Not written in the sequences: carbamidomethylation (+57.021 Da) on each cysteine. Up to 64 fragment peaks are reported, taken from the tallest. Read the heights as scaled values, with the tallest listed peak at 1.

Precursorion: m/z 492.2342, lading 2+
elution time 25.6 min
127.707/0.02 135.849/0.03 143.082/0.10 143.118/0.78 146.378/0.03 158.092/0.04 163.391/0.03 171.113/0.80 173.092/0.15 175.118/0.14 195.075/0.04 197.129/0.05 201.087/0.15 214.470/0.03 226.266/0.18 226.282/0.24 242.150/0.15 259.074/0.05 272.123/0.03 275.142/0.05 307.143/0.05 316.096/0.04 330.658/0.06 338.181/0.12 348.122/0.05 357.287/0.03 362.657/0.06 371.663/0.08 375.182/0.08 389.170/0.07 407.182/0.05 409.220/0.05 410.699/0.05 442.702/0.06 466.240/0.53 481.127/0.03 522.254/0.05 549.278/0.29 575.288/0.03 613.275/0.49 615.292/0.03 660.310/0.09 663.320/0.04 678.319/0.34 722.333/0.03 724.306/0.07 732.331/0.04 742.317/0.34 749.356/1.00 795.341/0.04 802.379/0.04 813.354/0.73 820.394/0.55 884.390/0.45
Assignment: VAAEM(ox)GAYR
Est. probability: 99%
PTMs: oxidation on M5; Calculated mass: 982.4542 Da; Matched intensity: 86%; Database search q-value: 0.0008; Organism: Chlamydomonas reinhardtii; Observed mass: 982.454 Da; Peptide ends: one end was not made by the enzyme; Order taken from the database: none
Peak assignments: 175.118 -> y1, 338.181 -> y2, 409.220 -> y3, 466.240 -> y4, 613.275 -> y5, 307.143 -> y5++, 742.317 -> y6, 371.663 -> y6++, 813.354 -> y7, 407.182 -> y7++, 884.390 -> y8, 442.702 -> y8++, 171.113 -> b2, 242.150 -> b3, 158.092 -> y1-NH3, 549.278 -> y5-CH4SO, 275.142 -> y5-CH4SO++, 678.319 -> y6-CH4SO, 724.306 -> y6-H2O, 362.657 -> y6-H2O++, 749.356 -> y7-CH4SO, 795.341 -> y7-H2O, 375.182 -> y7-CH4SO++, 820.394 -> y8-CH4SO, 410.699 -> y8-CH4SO++, 143.118 -> a2, 143.082 -> internal-AA, 173.092 -> internal-AE-CO, 201.087 -> internal-AE, 272.123 -> internal-AAE, 348.122 -> internal-AEM(ox)

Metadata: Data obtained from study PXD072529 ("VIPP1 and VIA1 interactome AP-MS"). The study's record names Synechocystis sp. PCC 6803 and Chlamydomonas reinhardtii. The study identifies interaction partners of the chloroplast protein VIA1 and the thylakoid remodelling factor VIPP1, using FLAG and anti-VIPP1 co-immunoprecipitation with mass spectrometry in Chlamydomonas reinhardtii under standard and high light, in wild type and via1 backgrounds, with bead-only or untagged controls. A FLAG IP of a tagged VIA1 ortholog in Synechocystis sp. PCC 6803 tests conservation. Sample conditions: extract: co-immunoprecipitation eluate, in-gel trypsin digest. Protease: trypsin. Fragmentation = HCD.